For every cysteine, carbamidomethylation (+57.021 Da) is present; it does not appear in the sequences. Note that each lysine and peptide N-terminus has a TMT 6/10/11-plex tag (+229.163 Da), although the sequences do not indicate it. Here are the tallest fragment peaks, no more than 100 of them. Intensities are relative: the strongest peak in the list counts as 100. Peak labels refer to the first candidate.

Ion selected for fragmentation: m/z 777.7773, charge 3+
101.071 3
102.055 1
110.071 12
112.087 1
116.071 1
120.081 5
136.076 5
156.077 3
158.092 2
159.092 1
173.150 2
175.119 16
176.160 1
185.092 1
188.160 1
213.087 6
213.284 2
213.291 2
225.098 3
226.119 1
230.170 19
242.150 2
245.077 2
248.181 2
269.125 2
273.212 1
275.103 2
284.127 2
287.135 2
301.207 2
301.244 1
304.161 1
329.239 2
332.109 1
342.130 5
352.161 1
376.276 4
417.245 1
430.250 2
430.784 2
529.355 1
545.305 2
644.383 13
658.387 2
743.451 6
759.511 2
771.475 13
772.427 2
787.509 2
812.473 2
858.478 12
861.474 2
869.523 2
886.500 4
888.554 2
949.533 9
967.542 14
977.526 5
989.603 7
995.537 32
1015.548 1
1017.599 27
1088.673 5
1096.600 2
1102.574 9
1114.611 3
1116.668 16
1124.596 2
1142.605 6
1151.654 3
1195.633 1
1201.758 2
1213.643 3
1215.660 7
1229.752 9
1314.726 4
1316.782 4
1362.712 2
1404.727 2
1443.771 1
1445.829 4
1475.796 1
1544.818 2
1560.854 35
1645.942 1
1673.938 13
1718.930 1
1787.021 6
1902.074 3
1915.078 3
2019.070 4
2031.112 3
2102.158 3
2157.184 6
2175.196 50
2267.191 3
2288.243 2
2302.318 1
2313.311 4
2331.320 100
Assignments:
ion	m/z
imm(Q)	101.071
imm(E)	102.055
imm(R-NH3)	112.087
y1-NH3	158.092
y1	175.119
tag ion	230.170
a1	273.212
y2-NH3	287.135
b1	301.207
y2	304.161
internal SED	332.109
y3	417.245
b2	430.250
y4	545.305
y5	658.387
a3	759.511
y6	771.475
b3	787.509
y7	886.500
b4	888.554
b13-NH3++	949.533
a5	989.603
y8	1015.548
b5	1017.599
a6	1088.673
y9	1102.574
b6	1116.668
a7	1201.758
y10	1215.660
b7	1229.752
y11	1314.726
b8	1316.782
y12	1443.771
b9	1445.829
y13	1544.818
b10	1560.854
a11	1645.942
b11	1673.938
b12	1787.021
y14	1902.074
b13	1915.078
y15	2031.112
precursor	2331.320
Call: AEKTEVLSEDLLQIER
P(correct): 99%
PTMs: only the fixed ones
Precursor error: +0.1 ppm
Intensity explained: 57%
Bond coverage: 15 of 15
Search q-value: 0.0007
From protein: Rho GTPase-activating protein 17 (ARHGAP17, Q68EM7)
Species: Homo sapiens
Measured neutral mass: 2330.310 Da

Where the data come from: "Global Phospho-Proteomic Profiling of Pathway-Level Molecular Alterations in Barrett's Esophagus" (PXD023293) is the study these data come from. Biological source: Homo sapiens. The digesting enzyme was trypsin. Data were collected on Q Exactive HF-X. Fragment peaks have been charge-reduced to 1+ wherever their charge could be determined.